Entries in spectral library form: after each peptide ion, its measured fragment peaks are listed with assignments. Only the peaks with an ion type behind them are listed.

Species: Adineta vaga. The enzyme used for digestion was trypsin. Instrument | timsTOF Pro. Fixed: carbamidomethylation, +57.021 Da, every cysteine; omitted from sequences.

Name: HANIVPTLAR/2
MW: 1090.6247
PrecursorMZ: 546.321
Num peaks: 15
305.137 117 b3-H2O
323.145 126 b3
408.236 97 a4
436.232 254 b4
518.272 47 b5-NH3
535.298 224 b5
537.315 185 p-H2O^2
537.816 244 p-H2O^2 isotope
557.341 649 y5
639.388 57 y6-NH3
656.411 481 y6
769.493 323 y7
866.511 91 y8-NH3
883.536 999 y8
954.571 705 y9
P(correct): 0.99

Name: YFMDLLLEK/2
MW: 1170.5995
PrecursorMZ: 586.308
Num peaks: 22
227.177 23 int. LL
229.119 23 int. DL
258.144 22 y2-H2O
276.155 48 y2
283.144 326 a2
311.139 91 b2
342.201 81 int. DLL
356.218 17 int. LLE
360.159 275 int. MDL
389.241 210 y3
394.143 45 int. FMD
455.287 87 int. DLLL
473.243 149 int. MDLL
502.324 126 y4
504.776 41 y8^2
507.230 94 int. FMDL
615.408 185 y5
712.427 28 y6-H2O
713.415 20 y6-NH3
730.435 402 y6
861.473 999 y7
1008.545 274 y8
P(correct): 0.99